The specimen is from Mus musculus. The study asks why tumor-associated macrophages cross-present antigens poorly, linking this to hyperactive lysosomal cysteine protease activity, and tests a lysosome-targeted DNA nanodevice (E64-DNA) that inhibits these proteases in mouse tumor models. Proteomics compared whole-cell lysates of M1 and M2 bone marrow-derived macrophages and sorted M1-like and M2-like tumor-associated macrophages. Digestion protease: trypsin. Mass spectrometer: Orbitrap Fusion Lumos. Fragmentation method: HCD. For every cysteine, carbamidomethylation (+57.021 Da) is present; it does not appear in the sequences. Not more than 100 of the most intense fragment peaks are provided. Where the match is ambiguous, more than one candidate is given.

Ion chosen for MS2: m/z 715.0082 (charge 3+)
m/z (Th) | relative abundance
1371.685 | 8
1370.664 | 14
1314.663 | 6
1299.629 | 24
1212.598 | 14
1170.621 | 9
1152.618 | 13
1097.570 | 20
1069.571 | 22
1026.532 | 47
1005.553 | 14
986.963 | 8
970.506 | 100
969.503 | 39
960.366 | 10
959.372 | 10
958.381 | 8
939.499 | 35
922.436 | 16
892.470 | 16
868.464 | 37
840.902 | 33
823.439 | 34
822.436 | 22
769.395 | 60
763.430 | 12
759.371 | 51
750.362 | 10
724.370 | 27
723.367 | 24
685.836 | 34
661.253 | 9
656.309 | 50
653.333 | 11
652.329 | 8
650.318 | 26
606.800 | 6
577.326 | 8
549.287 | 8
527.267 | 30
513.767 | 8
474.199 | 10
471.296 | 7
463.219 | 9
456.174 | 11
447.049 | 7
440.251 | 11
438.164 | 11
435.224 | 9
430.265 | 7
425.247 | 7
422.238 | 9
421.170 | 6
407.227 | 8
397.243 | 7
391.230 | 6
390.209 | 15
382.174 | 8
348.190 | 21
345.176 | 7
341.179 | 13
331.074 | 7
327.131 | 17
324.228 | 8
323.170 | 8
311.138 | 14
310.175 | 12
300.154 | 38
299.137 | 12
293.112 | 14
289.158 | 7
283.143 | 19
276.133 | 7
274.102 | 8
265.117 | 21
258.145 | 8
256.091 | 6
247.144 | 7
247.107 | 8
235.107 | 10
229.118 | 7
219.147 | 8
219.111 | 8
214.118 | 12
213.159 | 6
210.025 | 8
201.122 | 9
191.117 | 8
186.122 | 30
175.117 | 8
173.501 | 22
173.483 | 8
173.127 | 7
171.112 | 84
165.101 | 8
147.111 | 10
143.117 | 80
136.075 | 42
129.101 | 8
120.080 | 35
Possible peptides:
1. AVEYYFASDASAVIEHTNR (0.99)
Molecular formula: C95H139N25O32 | Monoisotopic mass: 2142.0018 Da | Precursor mass error: +0.5 ppm | Share of listed intensity explained: 59% | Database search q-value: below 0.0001 | Protein: Glutamine--fructose-6-phosphate aminotransferase [isomerizing] 1 (Gfpt1, P47856) | Residues: 270-288 | Neutral mass: 2142.003 Da | Order not shown by the fragments: A1-V2
Peak identities: [(171.112, "b2"), (143.117, "a2"), (769.395, "y6"), (759.371, "y14++"), (656.309, "y5"), (1026.532, "y9"), (136.075, "immonium Y"), (300.154, "b3"), (868.464, "y7"), (939.499, "y8"), (120.080, "immonium F"), (685.836, "y13++"), (840.902, "y15++"), (527.267, "y4"), (650.318, "y12++"), (1299.629, "y12"), (265.117, "int. EY-CO"), (1097.570, "y10"), (283.143, "int. YF-CO"), (327.131, "int. YY"), (922.436, "y16++"), (390.209, "y3"), (311.138, "int. YF"), (1212.598, "y11"), (1370.664, "y13"), (293.112, "int. EY"), (299.137, "int. YY-CO"), (438.164, "int. EYY-H2O"), (456.174, "int. EYY"), (750.362, "y14-H2O++"), (474.199, "int. YYF"), (463.219, "b4"), (201.122, "int. VE-CO"), (435.224, "a4"), (549.287, "y10++"), (986.963, "y17++"), (382.174, "int. YFA"), (274.102, "int. ASD"), (513.767, "y9++"), (191.117, "int. FA-CO"), (175.117, "y1"), (219.111, "int. FA"), (289.158, "y2"), (229.118, "int. VE"), (256.091, "int. ASD-H2O"), (213.159, "int. VI"), (421.170, "int. FASD"), (606.800, "y11++")]
Likely co-fragmented peptide: LGSTVFVANLDYK, charge 2, m/z 713.88; its peaks: y1 147.111, b3 258.145, y2 310.175, y5 652.329, y6 723.367, y7 822.436, y8 969.503